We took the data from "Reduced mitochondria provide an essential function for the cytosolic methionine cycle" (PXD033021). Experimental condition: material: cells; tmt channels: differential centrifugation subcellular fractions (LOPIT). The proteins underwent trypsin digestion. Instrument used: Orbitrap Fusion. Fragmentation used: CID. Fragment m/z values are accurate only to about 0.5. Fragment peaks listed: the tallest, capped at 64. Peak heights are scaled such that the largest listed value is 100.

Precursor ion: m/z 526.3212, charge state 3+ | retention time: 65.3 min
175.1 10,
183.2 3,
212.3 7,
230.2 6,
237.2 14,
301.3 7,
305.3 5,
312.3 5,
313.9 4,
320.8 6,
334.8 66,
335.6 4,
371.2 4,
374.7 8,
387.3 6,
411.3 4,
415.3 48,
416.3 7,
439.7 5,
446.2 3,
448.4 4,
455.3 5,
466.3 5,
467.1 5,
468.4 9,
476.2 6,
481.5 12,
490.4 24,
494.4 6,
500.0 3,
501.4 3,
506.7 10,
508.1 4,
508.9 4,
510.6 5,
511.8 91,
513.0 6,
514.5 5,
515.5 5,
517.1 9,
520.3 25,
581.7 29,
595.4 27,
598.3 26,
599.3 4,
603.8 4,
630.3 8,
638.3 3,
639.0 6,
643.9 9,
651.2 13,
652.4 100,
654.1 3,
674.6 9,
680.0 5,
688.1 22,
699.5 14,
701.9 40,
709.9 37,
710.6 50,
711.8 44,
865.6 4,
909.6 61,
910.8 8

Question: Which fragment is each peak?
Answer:
- 175.1: y1
- 301.3: b1
- 334.8: b4++
- 371.2: y3-NH3
- 387.3: a2
- 415.3: b2
- 416.3: b2 13C
- 455.3: y8++
- 481.5: b7-H2O++
- 490.4: b7++
- 494.4: b3-H2O
- 501.4: y4
- 520.3: parent-H2O+++
- 581.7: y10++
- 595.4: b9++
- 598.3: y5
- 599.3: y5 13C
- 639.0: y11++
- 652.4: b10++
- 699.5: y6
- 701.9: b11++
- 909.6: y8
- 910.8: y8 13C

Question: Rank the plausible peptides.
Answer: [TMT6plex]-ANPRPLTPLNVR
Confidence: very strong